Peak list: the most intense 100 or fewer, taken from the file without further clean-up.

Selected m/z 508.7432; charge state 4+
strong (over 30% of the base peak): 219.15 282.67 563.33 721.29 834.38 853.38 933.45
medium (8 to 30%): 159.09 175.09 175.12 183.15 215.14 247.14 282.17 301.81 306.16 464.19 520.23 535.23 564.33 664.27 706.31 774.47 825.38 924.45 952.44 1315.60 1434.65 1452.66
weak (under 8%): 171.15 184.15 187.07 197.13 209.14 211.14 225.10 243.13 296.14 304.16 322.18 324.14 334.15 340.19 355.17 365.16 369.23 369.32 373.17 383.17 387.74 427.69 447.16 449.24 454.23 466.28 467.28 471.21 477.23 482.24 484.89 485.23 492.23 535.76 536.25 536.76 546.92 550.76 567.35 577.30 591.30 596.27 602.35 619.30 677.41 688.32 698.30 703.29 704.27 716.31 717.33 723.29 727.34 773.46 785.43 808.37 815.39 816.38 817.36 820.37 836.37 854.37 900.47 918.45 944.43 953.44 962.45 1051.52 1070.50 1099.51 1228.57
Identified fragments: y1 = 175.12, y2 = 304.16, y3 = 464.19, y4 = 535.23, y5 = 664.27, y6 = 721.29, y7 = 834.38, y8 = 933.45, y9 = 1070.50, y9++ = 535.76, y11 = 1228.57, y12 = 1315.60, y13 = 1452.66, y13+++ = 484.89, y14+++ = 546.92, b2 = 247.14, b8 = 962.45, b9 = 1099.51, y3-NH3 = 447.16, y6-H2O = 703.29, y6-NH3 = 704.27, y7-H2O = 816.38, y13-H2O = 1434.65, b8-H2O = 944.43, a2 = 219.15, internal GE = 187.07, internal HS = 225.10, internal SAH = 296.14, internal FW-CO = 306.16, internal WH = 324.14, internal FW = 334.15, internal HSSA = 383.17, internal FWH = 471.21, W immonium = 159.09, y13+++ isotope = 485.23
Proposed peptides:
1. FVFWHSSAHVLGEAC[+57.0215]ER - 99%
Modified residues: carbamidomethylation on C15
Monoisotopic mass: 2030.9421 Da
Backbone bonds with an ion: 14 of 16
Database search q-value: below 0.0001
Order taken from the database: F1-V2, S7-A8

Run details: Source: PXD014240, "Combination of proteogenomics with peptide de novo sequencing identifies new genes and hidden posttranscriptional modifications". Sample source (organism): Sordaria macrospora. Conditions of this sample: strain: R19027 (wild type); genotype: wild type; genome: PRJNA391581; material: mycelium; time: 7 days; medium: BMM liquid medium; method: trypsin digestion, pH 8. The protease used was trypsin.